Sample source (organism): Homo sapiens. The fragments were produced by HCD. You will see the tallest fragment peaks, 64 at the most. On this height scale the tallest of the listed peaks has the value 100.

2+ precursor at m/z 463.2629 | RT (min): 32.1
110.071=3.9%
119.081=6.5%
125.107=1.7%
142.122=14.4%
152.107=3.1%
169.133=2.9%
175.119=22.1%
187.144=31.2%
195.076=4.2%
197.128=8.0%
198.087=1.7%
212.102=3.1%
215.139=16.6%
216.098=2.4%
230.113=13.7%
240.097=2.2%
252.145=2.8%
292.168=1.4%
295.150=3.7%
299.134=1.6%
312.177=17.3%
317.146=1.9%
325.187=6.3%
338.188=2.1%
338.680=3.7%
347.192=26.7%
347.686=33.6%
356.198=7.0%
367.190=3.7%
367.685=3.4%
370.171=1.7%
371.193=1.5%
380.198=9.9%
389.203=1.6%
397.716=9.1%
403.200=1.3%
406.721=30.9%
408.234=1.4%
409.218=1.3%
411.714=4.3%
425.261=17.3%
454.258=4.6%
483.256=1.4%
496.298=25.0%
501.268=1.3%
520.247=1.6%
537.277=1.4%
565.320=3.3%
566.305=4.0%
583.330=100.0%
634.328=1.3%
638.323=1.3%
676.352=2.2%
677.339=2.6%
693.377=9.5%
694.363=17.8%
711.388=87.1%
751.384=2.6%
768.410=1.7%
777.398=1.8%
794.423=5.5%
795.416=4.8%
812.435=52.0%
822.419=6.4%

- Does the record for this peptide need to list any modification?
  No.

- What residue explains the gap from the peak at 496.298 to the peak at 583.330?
  The gap equals 87.032 and corresponds to serine (S), which has a residue mass of 87.032.

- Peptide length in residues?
  8 residues.

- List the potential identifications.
  ITQSALHR
Match probability: 99%

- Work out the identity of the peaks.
  175.119: y1, 312.177: y2, 425.261: y3, 496.298: y4, 583.330: y5, 292.168: y5^2+, 711.388: y6, 356.198: y6^2+, 812.435: y7, 406.721: y7^2+, 215.139: b2, 501.268: b5, 295.150: y2-NH3, 408.234: y3-NH3, 565.320: y5-H2O, 566.305: y5-NH3, 693.377: y6-H2O, 694.363: y6-NH3, 347.192: y6-H2O^2+, 347.686: y6-NH3^2+, 794.423: y7-H2O, 795.416: y7-NH3, 397.716: y7-H2O^2+, 197.128: b2-H2O, 325.187: b3-H2O, 483.256: b5-H2O, 187.144: a2, 454.258: parent-H2O^2+, 198.087: int QS-H2O, 212.102: int TQ-H2O, 216.098: int QS, 230.113: int TQ, 299.134: int TQS-H2O, 317.146: int TQS, 409.218: int SALH, 110.071: Imm-H